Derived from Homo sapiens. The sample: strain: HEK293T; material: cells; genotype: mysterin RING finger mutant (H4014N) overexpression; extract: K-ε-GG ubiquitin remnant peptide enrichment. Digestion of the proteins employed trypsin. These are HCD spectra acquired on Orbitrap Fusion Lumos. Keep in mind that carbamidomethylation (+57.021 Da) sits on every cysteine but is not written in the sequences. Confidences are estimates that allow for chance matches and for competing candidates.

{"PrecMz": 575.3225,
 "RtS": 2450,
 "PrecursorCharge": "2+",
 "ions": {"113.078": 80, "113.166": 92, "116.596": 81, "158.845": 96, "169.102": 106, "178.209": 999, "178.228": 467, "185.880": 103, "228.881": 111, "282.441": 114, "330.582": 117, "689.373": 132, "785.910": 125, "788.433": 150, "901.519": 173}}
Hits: {"TFLVSGK[GG]QR": "very likely"}
Modifications: a diglycine remnant of ubiquitin on K7; Monoisotopic mass: 1148.6302 Da; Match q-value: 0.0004; Organism: Homo sapiens; Precursor neutral mass: 1148.630 Da; Order taken from the database: T1-F2, S5-R9
Ion assignments:
ion	m/z
y5	689.37
y6	788.43
y7	901.52